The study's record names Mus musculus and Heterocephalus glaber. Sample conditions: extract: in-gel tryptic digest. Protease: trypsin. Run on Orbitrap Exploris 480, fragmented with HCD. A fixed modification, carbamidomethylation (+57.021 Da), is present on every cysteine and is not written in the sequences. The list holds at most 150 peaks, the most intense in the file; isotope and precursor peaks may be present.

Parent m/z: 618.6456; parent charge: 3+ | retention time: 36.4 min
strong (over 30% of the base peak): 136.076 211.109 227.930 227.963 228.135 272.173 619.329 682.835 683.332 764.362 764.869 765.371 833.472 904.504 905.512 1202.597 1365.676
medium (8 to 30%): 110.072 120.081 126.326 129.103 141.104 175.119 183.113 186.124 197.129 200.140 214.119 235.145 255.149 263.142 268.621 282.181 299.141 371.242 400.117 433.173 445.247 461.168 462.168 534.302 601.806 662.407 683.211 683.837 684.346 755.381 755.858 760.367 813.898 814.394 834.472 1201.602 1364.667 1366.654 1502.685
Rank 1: INVYYN[-17.0265]EAAGNKYVPR (70%); alternatively something else (30%)
Observed mass: 1852.915 Da
Explained peaks: {"136.08": "imm(Y)", "175.12": "y1", "186.12": "y3(2+)", "197.13": "internal VP", "200.14": "a2", "211.11": "b2-NH3", "214.12": "internal NV", "228.14": "b2", "235.15": "internal VY-CO", "255.15": "y2-NH3", "263.14": "internal VY", "272.17": "y2", "371.24": "y3", "461.17": "internal YN[-17.0265]EA", "462.17": "internal YN[-17.0265]EA iso1", "534.30": "y4", "662.41": "y5", "682.84": "y12(2+)", "683.33": "y12(2+) iso1", "683.84": "y12(2+) iso2", "755.86": "y13-NH3(2+)", "764.36": "y13(2+)", "764.87": "y13(2+) iso1", "765.37": "y13(2+) iso2", "813.90": "y14(2+)", "814.39": "y14(2+) iso1", "833.47": "y7", "834.47": "y7 iso1", "904.50": "y8", "905.51": "y8 iso1", "1201.60": "y11", "1202.60": "y11 iso1", "1364.67": "y12", "1365.68": "y12 iso1"}